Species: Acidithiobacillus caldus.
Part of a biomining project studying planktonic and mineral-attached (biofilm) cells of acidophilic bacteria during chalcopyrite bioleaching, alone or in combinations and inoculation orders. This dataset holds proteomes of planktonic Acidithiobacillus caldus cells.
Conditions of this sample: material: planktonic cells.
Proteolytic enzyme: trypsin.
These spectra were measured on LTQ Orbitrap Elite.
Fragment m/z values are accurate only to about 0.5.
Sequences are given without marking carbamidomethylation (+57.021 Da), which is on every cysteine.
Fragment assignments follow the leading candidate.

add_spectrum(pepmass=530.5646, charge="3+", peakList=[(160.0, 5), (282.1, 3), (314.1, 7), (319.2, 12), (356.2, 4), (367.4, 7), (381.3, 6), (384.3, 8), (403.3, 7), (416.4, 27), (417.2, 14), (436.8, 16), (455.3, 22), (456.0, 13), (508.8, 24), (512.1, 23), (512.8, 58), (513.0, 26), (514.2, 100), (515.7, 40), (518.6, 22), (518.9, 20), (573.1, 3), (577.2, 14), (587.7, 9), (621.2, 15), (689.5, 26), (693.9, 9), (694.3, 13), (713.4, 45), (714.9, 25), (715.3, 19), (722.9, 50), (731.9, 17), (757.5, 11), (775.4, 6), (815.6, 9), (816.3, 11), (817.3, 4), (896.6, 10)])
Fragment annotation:
| m/z | ion |
|---|---|
| 314.1 | y3-H2O |
| 416.4 | b5 |
| 577.2 | b13-H2O++ |
| 587.7 | y12++ |
| 621.2 | y6 |
| 693.9 | b15++ |
| 713.4 | b16-H2O++ |
| 715.3 | y15-H2O++ |
| 775.4 | y8 |
Candidates, best first:
1. AASGEAGRDPGSDSQGQ (confidence 90%)
PTMs: none | Monoisotopic mass: 1588.6714 Da | Precursor error: +0.4 ppm | Matched intensity: 20% | Bond coverage: 4 of 16 | From protein: Protein GrpE (grpE, A0A1E7YX74) | Residues: 176-192 | Protein's organism: Acidithiobacillus caldus